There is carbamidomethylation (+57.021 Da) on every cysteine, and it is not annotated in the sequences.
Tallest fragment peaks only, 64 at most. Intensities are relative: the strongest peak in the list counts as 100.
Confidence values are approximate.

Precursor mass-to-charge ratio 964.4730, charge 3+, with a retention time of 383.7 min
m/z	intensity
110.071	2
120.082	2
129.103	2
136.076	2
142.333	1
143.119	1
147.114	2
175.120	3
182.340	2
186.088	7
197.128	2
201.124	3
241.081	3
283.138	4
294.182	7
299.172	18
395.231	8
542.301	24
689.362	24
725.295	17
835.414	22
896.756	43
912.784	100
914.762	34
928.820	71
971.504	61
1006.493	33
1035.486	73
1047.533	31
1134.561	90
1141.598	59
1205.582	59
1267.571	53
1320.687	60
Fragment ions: y9 (1134.56) | y8 (1035.49) | y8-64 (971.50) | y10 (1205.58) | y4 (542.30) | y5 (689.36) | b3 (299.17) | y3 (395.23) | b2 (186.09) | y2 (294.18) | y1 (147.11) | immonium F (120.08) | y1-18 (129.10)
Peptide call: ANLVCSSLNEGEIDALAVAM[+15.9949]QFFTFK
ID confidence: 90%
Elemental formula: C128H199N31O41S2
Theoretical neutral mass: 2890.3881 Da
Mass error: +3.1 ppm
Explained intensity: 41%
Cleavages seen: 10 of 25
Neutral mass: 2890.397 Da
Stretches of unproven order: A1-N2, V4-L16, A19-Q21

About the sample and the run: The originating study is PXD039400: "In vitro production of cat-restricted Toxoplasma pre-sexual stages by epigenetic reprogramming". The study covers Homo sapiens and Toxoplasma gondii RH. Digestion: trypsin. The instrument used was Q Exactive HF.